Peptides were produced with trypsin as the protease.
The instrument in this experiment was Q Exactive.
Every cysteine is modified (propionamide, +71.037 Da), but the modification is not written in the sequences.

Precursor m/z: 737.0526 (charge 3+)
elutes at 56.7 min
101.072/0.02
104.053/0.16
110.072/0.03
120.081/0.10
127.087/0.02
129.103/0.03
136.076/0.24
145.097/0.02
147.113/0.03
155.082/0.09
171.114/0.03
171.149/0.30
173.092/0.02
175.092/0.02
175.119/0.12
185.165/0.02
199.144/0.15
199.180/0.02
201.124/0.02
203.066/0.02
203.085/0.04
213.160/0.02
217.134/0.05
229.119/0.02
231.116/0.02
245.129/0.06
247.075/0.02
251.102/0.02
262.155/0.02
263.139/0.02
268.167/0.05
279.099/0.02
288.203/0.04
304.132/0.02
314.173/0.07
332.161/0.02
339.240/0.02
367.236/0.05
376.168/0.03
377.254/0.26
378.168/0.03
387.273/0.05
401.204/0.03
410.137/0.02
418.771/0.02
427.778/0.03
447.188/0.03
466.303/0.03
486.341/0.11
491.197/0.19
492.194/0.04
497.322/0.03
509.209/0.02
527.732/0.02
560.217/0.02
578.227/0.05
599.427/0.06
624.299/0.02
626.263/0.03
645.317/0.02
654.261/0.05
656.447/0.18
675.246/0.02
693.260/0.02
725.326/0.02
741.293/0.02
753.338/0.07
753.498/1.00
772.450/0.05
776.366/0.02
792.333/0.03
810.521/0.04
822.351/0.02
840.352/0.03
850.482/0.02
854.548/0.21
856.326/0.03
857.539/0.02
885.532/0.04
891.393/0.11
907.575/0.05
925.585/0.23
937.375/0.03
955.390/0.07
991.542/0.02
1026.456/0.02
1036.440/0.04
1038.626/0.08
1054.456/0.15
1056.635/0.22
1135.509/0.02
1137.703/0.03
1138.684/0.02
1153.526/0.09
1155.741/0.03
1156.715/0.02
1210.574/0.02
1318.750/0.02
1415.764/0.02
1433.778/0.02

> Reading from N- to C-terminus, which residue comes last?
R (arginine).

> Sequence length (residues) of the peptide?
Length: 20 residues.

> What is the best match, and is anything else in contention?
VVDSPFMDYVMATPGIVVLR (firm)

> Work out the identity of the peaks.
immonium M (104.053), immonium F (120.081), int. PG-CO (127.087), immonium Y (136.076), int. AT-CO (145.097), int. PG (155.082), int. GI (171.114), a2 (171.149), int. AT (173.092), int. MA-CO (175.092), y1 (175.119), int. IV-CO (185.165), b2 (199.144), int. DS (203.066), int. MA (203.085), int. IV (213.160), int. PF-CO (217.134), int. VM (231.116), int. PF (245.129), int. MD (247.075), int. DY-CO (251.102), int. YV (263.139), int. PGI (268.167), int. DY (279.099), y2 (288.203), int. MAT (304.132), b3 (314.173), int. SPF (332.161), int. PGIV (367.236), int. PFM (376.168), y7++ (377.254), int. DYV (378.168), y3 (387.273), b4 (401.204), int. MDY (410.137), y8-H2O++ (418.771), y8++ (427.778), int. DSPF (447.188), int. PGIVV (466.303), y4 (486.341), int. PFMD (491.197), int. MDYV (509.209), y5 (599.427), int. PFMDY (654.261), y6 (656.447), y7 (753.498), b7 (776.366), y8 (854.548), b8 (891.393), y9-H2O (907.575), y9 (925.585), a9 (1026.456), b9-H2O (1036.440), b9 (1054.456), y10 (1056.635), b10-H2O (1135.509), b10 (1153.526), y12 (1318.750), y13-H2O (1415.764), y13 (1433.778)

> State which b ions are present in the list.
b2, b3, b4, b7, b8, b9 and b10.

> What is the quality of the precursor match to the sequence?
Calculated m/z 737.0514 implies an error of +1.7 ppm.